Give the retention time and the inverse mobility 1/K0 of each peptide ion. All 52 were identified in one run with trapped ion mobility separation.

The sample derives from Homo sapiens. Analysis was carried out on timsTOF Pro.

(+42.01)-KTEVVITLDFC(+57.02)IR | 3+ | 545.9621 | 54.7 min | 0.865
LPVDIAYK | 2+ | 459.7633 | 42.2 min | 0.826
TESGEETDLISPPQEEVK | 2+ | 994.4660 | 51.4 min | 1.138
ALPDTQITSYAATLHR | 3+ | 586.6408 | 58.1 min | 0.867
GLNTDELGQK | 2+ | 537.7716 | 30.4 min | 0.874
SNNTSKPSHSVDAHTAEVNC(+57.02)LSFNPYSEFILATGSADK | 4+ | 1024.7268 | 75.9 min | 0.952
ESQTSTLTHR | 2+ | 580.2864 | 10.4 min | 0.881
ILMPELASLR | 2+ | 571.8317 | 72.9 min | 0.884
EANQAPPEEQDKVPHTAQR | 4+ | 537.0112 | 23.4 min | 0.860
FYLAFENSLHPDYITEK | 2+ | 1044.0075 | 75.4 min | 1.247
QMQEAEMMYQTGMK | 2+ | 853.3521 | 49.2 min | 1.064
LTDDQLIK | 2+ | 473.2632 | 36.8 min | 0.814
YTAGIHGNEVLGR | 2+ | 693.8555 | 34.0 min | 0.993
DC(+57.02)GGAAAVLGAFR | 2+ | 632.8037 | 67.1 min | 0.926
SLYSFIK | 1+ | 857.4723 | 54.8 min | 1.174
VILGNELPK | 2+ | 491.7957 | 46.3 min | 0.843
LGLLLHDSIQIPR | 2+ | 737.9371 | 68.8 min | 1.104
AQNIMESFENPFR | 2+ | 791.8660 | 77.0 min | 1.045
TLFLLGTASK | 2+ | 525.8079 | 63.2 min | 0.875
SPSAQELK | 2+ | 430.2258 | 16.3 min | 0.768
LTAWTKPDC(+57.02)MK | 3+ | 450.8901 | 35.7 min | 0.798
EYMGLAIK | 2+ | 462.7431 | 48.9 min | 0.828
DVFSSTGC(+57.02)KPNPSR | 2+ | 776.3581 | 30.2 min | 1.027
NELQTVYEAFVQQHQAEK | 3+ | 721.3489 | 72.6 min | 0.959
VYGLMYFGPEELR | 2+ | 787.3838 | 82.1 min | 1.071
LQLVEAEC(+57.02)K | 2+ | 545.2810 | 37.2 min | 0.869
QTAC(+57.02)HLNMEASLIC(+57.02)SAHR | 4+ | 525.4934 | 43.7 min | 0.857
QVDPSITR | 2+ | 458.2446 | 24.7 min | 0.816
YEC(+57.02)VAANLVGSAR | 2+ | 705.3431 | 48.1 min | 0.984
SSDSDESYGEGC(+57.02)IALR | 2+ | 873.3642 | 45.7 min | 1.042
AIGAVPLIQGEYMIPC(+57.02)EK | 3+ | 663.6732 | 80.9 min | 0.942
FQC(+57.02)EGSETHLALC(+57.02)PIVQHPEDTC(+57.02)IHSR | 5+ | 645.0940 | 50.7 min | 0.914
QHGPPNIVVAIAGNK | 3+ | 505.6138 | 49.0 min | 0.825
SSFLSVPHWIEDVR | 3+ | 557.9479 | 78.1 min | 0.833
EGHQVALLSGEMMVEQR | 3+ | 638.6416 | 57.2 min | 0.952
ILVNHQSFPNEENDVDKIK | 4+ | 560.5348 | 44.3 min | 0.864
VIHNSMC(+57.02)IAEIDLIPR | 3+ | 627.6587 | 71.7 min | 0.846
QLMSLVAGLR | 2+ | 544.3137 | 67.7 min | 0.863
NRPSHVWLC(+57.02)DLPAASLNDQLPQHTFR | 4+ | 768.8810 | 66.9 min | 1.035
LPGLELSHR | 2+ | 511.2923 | 39.6 min | 0.876
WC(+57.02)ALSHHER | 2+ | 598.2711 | 15.4 min | 0.916
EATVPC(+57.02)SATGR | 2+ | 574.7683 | 22.6 min | 0.873
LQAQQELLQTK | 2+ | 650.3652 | 39.9 min | 0.966
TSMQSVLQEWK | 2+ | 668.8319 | 63.3 min | 0.989
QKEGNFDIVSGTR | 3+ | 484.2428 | 34.1 min | 0.778
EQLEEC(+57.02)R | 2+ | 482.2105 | 16.0 min | 0.825
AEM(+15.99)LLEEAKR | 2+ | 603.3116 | 27.3 min | 0.927
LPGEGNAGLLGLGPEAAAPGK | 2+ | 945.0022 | 68.6 min | 1.141
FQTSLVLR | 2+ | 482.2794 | 50.2 min | 0.844
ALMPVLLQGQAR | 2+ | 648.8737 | 64.8 min | 0.967
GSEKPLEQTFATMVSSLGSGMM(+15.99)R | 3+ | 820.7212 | 88.7 min | 0.962
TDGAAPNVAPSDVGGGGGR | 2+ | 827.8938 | 34.1 min | 1.032